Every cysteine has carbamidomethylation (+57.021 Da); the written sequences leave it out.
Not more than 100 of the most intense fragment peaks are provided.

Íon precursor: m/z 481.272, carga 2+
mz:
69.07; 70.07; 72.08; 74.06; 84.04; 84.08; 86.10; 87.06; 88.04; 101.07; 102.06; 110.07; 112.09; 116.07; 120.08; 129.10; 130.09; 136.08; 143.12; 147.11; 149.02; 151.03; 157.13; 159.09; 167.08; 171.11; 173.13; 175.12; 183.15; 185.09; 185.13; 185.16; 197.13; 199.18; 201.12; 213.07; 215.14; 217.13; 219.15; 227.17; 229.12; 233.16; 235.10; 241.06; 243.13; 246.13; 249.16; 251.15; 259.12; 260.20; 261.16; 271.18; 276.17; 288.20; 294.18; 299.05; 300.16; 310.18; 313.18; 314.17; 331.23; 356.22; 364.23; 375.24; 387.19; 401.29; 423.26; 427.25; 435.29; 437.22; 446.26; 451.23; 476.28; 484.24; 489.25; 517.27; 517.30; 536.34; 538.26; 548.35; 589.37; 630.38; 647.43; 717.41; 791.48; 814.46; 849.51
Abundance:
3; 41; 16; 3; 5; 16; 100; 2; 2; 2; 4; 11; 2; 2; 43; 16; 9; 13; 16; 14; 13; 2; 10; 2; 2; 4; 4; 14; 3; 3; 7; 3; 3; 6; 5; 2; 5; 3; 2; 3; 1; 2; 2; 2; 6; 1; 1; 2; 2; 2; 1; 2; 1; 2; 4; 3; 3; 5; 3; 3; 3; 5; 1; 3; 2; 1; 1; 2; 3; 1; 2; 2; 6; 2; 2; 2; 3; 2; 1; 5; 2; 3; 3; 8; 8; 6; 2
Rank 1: FPSLADLAK, high, 99%
PTMs: none | Formula: C45H72N10O13 | Calculated monoisotopic mass: 960.5280 Da | Share of listed intensity explained: 56% | Cleavages seen: 7 of 8 | Neutral mass: 960.529 Da | Residues whose order the peaks leave open: L7-A8
Fragment assignments:
immonium P 70.07
immonium K-NH3 84.08
immonium L/I 86.10
immonium D 88.04
immonium F 120.08
y1-H2O 129.10
y1-NH3 130.09
y1 147.11
int(LA-CO) 157.13
int(PS-H2O) 167.08
int(PS) 185.09
int(LA) 185.13
y2-NH3 201.12
a2 217.13
int(DL) 229.12
int(LAD) 300.16
y3 331.23
int(SLAD) 387.19
y4 446.26
int(PSLAD) 484.24
y5 517.30
y6 630.38
y7 717.41
y8 814.46

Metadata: The analysed material came from Schistosoma mansoni. Recorded for this sample: material: male head; time: adult, 45 days after mouse infection; sex: male. Cleaved with trypsin.